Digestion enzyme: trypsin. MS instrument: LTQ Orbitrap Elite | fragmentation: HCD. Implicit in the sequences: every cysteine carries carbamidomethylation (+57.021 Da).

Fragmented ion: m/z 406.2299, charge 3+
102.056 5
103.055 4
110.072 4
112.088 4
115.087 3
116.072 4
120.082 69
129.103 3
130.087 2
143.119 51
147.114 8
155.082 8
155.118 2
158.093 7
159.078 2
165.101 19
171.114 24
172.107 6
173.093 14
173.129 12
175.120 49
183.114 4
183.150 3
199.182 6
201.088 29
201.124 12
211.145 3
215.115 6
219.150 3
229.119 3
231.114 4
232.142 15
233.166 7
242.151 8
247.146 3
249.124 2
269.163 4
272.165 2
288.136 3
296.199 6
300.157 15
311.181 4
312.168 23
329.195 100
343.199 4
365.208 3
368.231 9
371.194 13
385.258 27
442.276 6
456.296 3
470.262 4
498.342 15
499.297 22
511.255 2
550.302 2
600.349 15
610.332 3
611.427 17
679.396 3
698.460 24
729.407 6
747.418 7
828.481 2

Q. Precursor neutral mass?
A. (m/z − 1.00728) × 3 = 1215.668 Da.

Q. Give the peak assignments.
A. y1 +R (175.12), y2 +G (232.14), y3 +P (329.20), y3++ (165.10), y4 +I (442.28), y5 +G (499.30), y6 +T (600.35), y7 +F (747.42), b2 +AV (171.11), b3 +A (242.15), b4 +E (371.19), b5 +V (470.26), y1-NH3 (158.09), y2-NH3 (215.12), y3-NH3 (312.17), y7-H2O (729.41), y7-H2O++ (365.21), y8-H2O (828.48), a2 (143.12), a4 (343.20), int PG (155.08), int TG (159.08), int AE-CO (173.09), int IP-CO (183.15), int AE (201.09), int EV-CO (201.12), int IP (211.15), int VF-CO (219.15), int EV (229.12), int FT-H2O (231.11), int VF (247.15), int FT (249.12), int VAE (300.16), imm(E) (102.06), imm(R-NH3) (112.09), imm(F) (120.08)

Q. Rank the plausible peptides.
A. {"AVAEVFTGIPGR": 0.99}

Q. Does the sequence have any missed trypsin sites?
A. It has none.

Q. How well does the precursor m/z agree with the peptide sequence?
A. That is an error of +5.5 ppm, since the calculated m/z is 406.2277.

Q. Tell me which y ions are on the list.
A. y1, y2, y3, y4, y5, y6 and y7.

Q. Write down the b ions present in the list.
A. b2, b3, b4 and b5.